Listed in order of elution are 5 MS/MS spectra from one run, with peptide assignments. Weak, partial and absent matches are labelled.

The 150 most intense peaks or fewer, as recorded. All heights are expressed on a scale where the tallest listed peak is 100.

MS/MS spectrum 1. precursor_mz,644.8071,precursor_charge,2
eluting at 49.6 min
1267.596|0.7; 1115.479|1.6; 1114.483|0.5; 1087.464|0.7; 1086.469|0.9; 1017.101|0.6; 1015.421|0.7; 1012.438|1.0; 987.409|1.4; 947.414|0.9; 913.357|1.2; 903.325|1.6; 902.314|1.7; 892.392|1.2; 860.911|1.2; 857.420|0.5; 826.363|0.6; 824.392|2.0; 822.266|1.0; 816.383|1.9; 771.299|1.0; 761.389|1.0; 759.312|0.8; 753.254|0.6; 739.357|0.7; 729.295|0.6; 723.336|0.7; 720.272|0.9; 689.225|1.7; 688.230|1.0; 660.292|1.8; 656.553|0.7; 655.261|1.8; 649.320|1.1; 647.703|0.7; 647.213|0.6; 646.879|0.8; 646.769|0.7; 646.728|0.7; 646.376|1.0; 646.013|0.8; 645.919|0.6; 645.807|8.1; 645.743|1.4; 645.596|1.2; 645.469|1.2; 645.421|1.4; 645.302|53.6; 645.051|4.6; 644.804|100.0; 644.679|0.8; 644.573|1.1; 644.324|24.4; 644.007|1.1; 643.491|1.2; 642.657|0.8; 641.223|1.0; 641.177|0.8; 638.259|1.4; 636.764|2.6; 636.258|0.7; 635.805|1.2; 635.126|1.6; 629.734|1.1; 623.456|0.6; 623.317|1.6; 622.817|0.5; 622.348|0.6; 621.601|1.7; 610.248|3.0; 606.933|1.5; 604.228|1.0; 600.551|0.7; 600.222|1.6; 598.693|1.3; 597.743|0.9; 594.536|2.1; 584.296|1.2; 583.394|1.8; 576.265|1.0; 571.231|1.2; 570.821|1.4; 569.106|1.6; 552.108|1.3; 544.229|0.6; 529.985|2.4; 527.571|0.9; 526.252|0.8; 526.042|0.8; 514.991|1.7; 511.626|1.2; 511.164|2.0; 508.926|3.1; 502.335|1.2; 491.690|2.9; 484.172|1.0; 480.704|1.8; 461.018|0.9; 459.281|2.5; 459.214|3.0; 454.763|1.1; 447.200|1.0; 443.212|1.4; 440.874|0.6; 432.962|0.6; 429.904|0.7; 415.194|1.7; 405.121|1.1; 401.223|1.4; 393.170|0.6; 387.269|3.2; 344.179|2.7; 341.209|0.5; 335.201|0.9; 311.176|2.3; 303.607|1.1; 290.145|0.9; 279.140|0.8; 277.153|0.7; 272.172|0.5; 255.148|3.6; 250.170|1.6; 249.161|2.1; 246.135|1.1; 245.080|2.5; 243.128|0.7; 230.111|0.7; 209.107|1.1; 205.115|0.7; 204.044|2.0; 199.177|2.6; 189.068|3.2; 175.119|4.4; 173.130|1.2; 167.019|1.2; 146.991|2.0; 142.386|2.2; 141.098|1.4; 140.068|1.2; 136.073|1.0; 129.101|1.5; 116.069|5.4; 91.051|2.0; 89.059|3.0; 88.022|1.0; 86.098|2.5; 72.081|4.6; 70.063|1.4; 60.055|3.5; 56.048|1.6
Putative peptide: YIDNC[+57.0215]VDIVR and a sodium ion in place of a proton (+21.982 Da), position not fixed by the fragments, very low, 35%
Annotated peaks:
* 72.081 = imm(V)
* 136.073 = imm(Y)
* 175.119 = y(1)
* 277.153 = b(2)
* 387.269 = y(3)
* 688.230 = b(5)
* 761.389 = y(6)
* 857.420 = y(7)-H2O
* 902.314 = b(7)
* 903.325 = b(7) M+1
* 1012.438 = y(8)
* 1114.483 = b(9)

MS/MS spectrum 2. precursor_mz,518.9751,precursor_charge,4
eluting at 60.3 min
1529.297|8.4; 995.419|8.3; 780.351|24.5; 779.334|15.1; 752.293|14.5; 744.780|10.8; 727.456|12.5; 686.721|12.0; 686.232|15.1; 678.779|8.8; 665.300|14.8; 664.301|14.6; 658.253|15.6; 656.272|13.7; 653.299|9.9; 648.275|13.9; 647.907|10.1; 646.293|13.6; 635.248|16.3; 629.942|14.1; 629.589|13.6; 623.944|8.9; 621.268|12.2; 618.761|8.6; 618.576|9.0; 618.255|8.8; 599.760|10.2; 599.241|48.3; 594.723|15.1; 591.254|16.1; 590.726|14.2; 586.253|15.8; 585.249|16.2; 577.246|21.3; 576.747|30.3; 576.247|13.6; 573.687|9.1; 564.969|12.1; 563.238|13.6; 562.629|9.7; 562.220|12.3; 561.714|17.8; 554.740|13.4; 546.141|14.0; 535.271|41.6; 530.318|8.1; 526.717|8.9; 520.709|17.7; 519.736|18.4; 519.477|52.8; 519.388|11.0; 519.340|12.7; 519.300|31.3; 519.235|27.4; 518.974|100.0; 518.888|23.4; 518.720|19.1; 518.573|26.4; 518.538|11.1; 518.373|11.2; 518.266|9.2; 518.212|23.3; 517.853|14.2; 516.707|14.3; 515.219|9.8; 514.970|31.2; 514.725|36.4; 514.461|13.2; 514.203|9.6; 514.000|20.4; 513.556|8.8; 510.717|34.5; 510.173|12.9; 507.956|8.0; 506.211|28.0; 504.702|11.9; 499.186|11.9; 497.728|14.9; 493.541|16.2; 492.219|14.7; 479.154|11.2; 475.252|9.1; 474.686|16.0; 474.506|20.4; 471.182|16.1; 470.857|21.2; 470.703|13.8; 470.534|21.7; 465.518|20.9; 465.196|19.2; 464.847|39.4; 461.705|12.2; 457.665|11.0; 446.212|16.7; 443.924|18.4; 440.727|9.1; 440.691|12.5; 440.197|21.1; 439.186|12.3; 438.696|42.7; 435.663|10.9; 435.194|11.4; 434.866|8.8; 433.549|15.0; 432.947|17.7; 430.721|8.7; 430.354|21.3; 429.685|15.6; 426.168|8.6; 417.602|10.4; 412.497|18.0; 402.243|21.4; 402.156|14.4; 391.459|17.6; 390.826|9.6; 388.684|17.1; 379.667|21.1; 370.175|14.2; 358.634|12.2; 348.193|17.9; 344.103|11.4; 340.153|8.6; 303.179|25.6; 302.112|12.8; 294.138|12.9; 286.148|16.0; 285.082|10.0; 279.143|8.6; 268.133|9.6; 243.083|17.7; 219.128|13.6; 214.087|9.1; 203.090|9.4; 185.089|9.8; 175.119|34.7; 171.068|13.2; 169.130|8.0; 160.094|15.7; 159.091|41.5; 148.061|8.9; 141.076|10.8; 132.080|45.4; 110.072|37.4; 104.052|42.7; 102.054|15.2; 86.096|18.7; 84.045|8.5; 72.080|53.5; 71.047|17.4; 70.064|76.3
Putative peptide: no reliable match

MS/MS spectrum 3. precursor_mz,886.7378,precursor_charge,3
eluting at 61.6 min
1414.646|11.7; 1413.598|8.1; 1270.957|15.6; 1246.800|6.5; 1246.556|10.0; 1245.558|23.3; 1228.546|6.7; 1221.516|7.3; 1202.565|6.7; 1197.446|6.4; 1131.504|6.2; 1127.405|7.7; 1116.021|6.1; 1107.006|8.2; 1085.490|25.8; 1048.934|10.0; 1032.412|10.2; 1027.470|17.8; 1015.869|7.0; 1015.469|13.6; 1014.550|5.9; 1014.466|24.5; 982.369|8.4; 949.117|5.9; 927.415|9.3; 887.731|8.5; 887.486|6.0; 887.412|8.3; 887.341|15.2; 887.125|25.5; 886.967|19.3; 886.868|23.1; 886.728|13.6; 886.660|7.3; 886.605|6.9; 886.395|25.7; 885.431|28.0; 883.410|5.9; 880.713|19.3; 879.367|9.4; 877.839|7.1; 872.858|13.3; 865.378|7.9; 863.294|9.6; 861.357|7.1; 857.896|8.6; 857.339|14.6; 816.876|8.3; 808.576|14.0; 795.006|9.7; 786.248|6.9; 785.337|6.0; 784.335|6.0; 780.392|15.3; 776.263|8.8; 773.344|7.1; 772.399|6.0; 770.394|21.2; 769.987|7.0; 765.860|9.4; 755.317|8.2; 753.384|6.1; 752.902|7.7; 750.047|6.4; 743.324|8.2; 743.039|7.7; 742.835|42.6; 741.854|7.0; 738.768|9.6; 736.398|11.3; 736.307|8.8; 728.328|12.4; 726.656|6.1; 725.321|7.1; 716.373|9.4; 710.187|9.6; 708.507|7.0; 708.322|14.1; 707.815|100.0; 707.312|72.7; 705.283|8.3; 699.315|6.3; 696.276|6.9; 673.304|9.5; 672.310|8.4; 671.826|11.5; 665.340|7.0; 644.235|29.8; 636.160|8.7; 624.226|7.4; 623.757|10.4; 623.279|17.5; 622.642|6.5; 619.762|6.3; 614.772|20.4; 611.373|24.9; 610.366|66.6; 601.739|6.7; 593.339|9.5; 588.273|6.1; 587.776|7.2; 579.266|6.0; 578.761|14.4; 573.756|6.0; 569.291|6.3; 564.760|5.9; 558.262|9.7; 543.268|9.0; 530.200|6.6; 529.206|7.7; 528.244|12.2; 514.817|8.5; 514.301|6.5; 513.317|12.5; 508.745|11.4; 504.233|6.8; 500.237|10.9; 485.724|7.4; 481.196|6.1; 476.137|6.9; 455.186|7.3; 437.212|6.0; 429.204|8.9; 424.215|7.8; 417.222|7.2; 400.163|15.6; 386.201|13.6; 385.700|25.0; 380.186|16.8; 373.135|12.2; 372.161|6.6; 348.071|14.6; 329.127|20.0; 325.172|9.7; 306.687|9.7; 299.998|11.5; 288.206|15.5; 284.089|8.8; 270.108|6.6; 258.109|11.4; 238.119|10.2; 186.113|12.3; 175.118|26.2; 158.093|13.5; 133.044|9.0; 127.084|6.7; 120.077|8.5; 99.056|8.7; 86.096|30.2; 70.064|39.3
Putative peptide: IEGEGPDGK[+43.0058]TFAPAC[+57.0215]AEDC[+57.0215]PPQLR, fairly high, 85%
Annotated peaks:
* 70.064 = imm(P)
* 86.096 = imm(L/I)
* 133.044 = imm(C(cam))
* 158.093 = y(1)-NH3
* 175.118 = y(1)
* 270.108 = int GPD
* 288.206 = y(2)
* 329.127 = int PAC[+57.0215]
* 373.135 = int EGEG
* 385.700 = y(6) 2+
* 386.201 = y(6) 2+ M+1
* 400.163 = int APAC[+57.0215]
* 429.204 = b(4)
* 513.317 = y(4)
* 529.206 = int PAC[+57.0215]AE
* 578.761 = b(11)-H2O 2+
* 579.266 = b(11)-H2O 2+ M+1
* 587.776 = b(11) 2+
* 588.273 = b(11) 2+ M+1
* 593.339 = y(5)-NH3
* 610.366 = y(5)
* 611.373 = y(5) M+1
* 614.772 = b(12)-NH3 2+
* 623.279 = b(12) 2+
* 644.235 = int PAC[+57.0215]AED
* 671.826 = b(13) 2+
* 707.312 = y(12) 2+
* 707.815 = y(12) 2+ M+1
* 708.322 = y(12) 2+ M+2
* 742.835 = y(13) 2+
* 753.384 = y(6)-NH3
* 755.317 = b(8)
* 770.394 = y(6)
* 857.896 = y(15)-H2O 2+
* 880.713 = prec-H2O 3+
* 886.728 = prec 3+
* 1014.466 = y(8)
* 1015.469 = y(8) M+1
* 1027.470 = b(10)
* 1085.490 = y(9)
* 1107.006 = y(20)-NH3 2+
* 1228.546 = b(12)-NH3
* 1245.558 = b(12)
* 1246.556 = b(12) M+1
* 1413.598 = y(12)

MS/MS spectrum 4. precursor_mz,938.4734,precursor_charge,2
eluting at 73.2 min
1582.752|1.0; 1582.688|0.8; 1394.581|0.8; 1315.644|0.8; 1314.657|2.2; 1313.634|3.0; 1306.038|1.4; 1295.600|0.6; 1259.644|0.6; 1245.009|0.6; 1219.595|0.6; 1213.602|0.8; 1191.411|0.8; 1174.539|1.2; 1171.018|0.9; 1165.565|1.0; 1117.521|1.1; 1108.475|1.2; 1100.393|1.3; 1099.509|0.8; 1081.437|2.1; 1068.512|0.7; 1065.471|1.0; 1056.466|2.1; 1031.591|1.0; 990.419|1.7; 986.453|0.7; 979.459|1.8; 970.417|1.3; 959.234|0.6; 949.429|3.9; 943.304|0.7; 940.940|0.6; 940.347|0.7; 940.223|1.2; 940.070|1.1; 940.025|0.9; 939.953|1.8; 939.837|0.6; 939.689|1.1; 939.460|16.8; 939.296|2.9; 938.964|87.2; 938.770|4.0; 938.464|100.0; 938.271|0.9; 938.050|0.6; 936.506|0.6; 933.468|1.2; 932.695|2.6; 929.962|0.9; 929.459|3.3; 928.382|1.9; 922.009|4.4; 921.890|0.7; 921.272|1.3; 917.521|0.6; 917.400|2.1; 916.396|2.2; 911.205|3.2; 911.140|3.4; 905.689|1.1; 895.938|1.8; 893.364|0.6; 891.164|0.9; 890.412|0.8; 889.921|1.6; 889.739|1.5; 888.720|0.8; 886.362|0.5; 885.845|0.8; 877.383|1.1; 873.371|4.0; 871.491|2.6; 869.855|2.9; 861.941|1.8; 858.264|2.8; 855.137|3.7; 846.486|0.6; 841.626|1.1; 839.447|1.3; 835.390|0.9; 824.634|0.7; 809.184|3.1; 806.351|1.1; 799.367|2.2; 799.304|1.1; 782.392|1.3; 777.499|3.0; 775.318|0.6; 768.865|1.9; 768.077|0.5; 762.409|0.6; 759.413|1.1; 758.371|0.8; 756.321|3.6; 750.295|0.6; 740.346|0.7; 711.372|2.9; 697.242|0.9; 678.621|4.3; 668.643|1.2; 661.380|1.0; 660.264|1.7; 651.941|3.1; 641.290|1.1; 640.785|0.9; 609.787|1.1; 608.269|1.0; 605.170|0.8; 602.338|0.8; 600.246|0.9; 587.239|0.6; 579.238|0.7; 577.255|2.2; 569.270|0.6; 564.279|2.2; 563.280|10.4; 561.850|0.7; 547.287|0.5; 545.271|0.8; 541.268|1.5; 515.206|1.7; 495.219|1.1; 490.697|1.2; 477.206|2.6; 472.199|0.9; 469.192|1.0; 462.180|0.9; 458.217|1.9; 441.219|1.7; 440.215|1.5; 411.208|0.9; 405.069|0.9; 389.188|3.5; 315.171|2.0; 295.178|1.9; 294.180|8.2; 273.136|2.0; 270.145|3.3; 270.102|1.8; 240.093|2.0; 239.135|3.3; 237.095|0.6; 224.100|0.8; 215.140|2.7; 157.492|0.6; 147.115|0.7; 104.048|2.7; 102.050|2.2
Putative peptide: PPGSTTVATMSSPVPGDFK, very low, 35%
Annotated peaks:
* 147.115 = y(1)
* 294.180 = y(2)
* 440.215 = b(5)
* 541.268 = b(6)
* 545.271 = y(5)-H2O
* 563.280 = y(5)
* 564.279 = y(5) M+1
* 609.787 = y(12)-H2O 2+
* 711.372 = b(8)
* 759.413 = y(7)
* 889.921 = y(18) 2+
* 929.459 = prec-H2O 2+
* 929.962 = prec-H2O 2+ M+1
* 933.468 = y(9)
* 938.464 = prec 2+
* 938.964 = prec 2+ M+1
* 939.460 = prec 2+ M+2
* 1099.509 = b(12)-H2O
* 1117.521 = b(12)
* 1165.565 = y(11)
* 1313.634 = b(14)
* 1582.752 = b(17)

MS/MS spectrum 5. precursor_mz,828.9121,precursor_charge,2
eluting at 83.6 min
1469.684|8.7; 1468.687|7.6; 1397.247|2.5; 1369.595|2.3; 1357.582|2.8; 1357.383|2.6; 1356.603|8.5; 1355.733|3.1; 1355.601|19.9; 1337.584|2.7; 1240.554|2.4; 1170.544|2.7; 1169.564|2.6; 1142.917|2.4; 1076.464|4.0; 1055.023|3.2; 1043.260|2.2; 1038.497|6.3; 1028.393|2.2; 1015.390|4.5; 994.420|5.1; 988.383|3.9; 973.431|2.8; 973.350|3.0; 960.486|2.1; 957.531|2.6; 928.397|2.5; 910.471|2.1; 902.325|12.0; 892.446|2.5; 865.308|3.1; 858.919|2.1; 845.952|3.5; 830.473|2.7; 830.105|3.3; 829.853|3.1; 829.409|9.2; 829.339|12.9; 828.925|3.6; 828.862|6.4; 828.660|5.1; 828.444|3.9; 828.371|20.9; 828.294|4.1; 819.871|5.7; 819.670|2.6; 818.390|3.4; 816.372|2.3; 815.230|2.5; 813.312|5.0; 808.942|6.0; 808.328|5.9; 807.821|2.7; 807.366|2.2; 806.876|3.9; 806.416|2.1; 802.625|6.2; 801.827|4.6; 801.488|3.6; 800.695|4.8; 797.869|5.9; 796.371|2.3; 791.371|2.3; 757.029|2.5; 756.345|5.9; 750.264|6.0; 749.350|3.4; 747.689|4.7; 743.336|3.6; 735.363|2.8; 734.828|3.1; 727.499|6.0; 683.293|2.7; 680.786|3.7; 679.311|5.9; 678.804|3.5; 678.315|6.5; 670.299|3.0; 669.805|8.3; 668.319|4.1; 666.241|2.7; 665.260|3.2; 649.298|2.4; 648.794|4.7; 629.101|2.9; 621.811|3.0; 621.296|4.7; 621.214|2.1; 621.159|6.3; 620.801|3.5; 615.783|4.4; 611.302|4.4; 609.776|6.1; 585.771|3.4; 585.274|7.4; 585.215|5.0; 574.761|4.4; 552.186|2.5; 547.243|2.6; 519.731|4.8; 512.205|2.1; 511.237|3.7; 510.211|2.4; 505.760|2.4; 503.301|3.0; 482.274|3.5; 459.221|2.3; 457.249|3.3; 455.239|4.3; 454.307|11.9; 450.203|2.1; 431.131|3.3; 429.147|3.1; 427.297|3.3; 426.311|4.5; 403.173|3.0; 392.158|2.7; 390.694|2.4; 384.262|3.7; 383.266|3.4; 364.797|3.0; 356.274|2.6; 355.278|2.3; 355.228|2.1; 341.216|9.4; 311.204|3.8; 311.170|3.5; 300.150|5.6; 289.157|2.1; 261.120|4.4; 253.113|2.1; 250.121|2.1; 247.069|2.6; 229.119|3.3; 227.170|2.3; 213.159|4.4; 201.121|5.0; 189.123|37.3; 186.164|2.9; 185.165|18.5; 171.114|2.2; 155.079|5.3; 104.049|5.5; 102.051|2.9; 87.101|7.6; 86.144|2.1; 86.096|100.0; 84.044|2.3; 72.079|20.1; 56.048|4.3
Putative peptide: LVGIAPDNEEMADIVA, medium, 75%
Annotated peaks:
* 72.079 = imm(V)
* 84.044 = imm(E-H2O)
* 86.096 = imm(L/I)
* 104.049 = imm(M)
* 171.114 = y(2)-H2O
* 185.165 = a(2)
* 189.123 = y(2)
* 213.159 = b(2)
* 341.216 = int VGIA
* 383.266 = b(4)
* 454.307 = b(5)
* 585.215 = int PDNEE
* 892.446 = b(9)-NH3
* 973.431 = y(9)-H2O
* 1038.497 = b(10)
* 1169.564 = b(11)
* 1337.584 = b(13)-H2O
* 1355.601 = b(13)
* 1356.603 = b(13) M+1
* 1468.687 = b(14)
* 1469.684 = b(14) M+1

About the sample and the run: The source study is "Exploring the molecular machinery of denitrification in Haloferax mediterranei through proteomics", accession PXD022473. Species: Haloferax mediterranei ATCC 33500. Recorded for this sample: strain: R-4 (ATCC 33500); material: membrane fraction (detergent micelles); genotype: wild type; treatment: anaerobic with 50 mM nitrate (denitrifying); time: 6 days anaerobic incubation; medium: 20% salt water with 0.5% yeast extract; extract: Triton X-100 solubilised membrane proteins; method: reversed-phase peptide LC, positive ESI QTOF, Auto MS/MS. Proteins were digested with trypsin. Fragmentation by CID.